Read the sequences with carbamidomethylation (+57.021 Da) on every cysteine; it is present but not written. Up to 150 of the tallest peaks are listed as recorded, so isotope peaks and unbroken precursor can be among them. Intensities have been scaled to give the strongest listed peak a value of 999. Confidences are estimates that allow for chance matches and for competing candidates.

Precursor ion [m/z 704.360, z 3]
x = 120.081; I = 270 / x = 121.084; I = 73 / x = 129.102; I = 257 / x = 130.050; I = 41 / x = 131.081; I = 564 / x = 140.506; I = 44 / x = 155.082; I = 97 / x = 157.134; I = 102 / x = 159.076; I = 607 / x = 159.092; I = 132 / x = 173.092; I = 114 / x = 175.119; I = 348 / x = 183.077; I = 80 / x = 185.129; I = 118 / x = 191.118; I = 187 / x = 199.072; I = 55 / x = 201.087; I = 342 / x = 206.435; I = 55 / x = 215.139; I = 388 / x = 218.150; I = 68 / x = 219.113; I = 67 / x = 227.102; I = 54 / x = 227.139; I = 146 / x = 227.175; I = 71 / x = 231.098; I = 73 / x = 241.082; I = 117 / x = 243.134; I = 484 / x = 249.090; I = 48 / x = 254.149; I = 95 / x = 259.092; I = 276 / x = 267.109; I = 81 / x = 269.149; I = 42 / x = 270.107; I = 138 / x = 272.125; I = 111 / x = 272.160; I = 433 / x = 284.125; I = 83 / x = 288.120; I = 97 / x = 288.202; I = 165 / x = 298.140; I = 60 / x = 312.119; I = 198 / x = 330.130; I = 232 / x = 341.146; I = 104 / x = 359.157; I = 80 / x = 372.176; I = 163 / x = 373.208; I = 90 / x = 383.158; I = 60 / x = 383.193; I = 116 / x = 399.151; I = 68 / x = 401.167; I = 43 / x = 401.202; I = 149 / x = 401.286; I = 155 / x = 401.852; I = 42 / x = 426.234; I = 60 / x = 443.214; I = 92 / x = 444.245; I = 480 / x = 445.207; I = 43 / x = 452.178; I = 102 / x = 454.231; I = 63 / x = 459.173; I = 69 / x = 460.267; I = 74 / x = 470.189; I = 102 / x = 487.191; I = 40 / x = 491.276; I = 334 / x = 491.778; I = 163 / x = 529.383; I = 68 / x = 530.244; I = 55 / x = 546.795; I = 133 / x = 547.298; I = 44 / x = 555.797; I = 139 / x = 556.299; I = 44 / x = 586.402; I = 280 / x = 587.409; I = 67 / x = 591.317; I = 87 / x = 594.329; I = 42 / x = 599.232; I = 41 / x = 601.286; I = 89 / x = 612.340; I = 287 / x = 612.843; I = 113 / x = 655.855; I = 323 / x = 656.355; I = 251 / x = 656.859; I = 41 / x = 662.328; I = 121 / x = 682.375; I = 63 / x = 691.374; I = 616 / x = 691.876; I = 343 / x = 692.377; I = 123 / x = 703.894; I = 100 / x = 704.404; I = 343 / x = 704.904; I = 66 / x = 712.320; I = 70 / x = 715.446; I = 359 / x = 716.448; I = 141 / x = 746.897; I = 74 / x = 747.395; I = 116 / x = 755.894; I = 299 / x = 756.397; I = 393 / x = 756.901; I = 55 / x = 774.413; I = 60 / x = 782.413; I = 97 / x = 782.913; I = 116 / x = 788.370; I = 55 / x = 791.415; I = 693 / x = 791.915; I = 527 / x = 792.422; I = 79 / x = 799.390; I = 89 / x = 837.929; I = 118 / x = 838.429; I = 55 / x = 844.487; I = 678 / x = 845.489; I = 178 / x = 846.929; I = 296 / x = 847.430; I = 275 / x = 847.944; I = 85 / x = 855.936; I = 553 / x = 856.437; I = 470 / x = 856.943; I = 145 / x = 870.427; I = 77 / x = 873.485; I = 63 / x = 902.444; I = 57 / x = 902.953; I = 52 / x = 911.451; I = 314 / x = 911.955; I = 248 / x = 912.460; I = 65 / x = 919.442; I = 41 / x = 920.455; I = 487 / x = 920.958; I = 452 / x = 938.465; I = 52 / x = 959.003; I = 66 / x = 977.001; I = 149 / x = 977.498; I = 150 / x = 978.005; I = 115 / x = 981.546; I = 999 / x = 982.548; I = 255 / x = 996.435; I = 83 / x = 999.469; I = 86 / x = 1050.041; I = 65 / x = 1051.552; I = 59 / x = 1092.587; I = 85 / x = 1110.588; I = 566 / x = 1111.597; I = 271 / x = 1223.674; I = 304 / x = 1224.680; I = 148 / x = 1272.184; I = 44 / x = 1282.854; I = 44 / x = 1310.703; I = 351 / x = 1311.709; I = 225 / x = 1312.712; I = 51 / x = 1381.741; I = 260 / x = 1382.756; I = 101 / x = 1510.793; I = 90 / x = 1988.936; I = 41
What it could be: {"SALEEAEASLEHEEGKILR": "very strong"}
Mods: none | Chemical formula: C89H147N25O34 | Explained intensity: 80% | Neutral mass: 2110.058 Da | Order taken from the database: S1-A2
Fragment annotation:
131.08,a2
157.13,AL-28 internal
159.08,b2
173.09,EA-28 internal
175.12,y1
183.08,EA-18 internal
185.13,AL internal
201.09,EA internal
215.14,LE-28 internal
227.18,IL internal
231.10,EE-28 internal
241.08,EE-18 internal
243.13,LE internal
254.15,b3-18
259.09,EE internal
267.11,EH internal
270.11,EAS-18 internal
272.13,AEA internal
272.16,b3
288.12,EAS internal
288.20,y2
312.12,EEA-18 internal
330.13,EEA internal
359.16,AEAS internal
372.18,LEE internal
373.21,a4
383.19,b4-18
401.17,EAEA internal
401.20,b4
401.29,y3
443.21,ALEE internal
459.17,EEAE internal
491.28,y8^2
491.78,y8^2 13C
529.38,y4
530.24,b5
546.80,y9-18^2
547.30,y9-18^2 13C
555.80,y9^2
556.30,y9^2 13C
586.40,y5
587.41,y5 13C
601.29,b6
612.34,y10^2
612.84,y10^2 13C
655.86,y11^2
656.36,y11^2 13C
656.86,y11^2 13C2
682.38,y12-18^2
691.37,y12^2
691.88,y12^2 13C
692.38,y12^2 13C2
712.32,b7-18
715.45,y6
716.45,y6 13C
746.90,y13-18^2
747.40,y13-18^2 13C
755.89,y13^2
756.40,y13^2 13C
756.90,y13^2 13C2
782.41,y14-18^2
782.91,y14-18^2 13C
791.42,y14^2
791.92,y14^2 13C
792.42,y14^2 13C2
844.49,y7
845.49,y7 13C
846.93,y15-18^2
847.43,y15-18^2 13C
855.94,y15^2
856.44,y15^2 13C
856.94,y15^2 13C2
911.45,y16-18^2
911.96,y16-18^2 13C
912.46,y16-18^2 13C2
920.46,y16^2
920.96,y16^2 13C
977.00,y17^2
977.50,y17^2 13C
978.01,y17^2 13C2
981.55,y8
982.55,y8 13C
1092.59,y9-18
1110.59,y9
1111.60,y9 13C
1223.67,y10
1224.68,y10 13C
1310.70,y11
1311.71,y11 13C
1312.71,y11 13C2
1381.74,y12
1382.76,y12 13C
1510.79,y13

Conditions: Biological source: Homo sapiens. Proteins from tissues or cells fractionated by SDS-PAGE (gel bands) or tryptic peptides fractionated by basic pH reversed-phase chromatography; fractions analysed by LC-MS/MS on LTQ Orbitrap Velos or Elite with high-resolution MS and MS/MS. Experimental condition: clinical group: histologically normal; time: fetal; material: ovary; extract: basic reversed-phase peptide fractionation; method: basic reversed-phase fractionation, LTQ Orbitrap Elite; fraction: 19. Spectra were acquired by HCD fragmentation.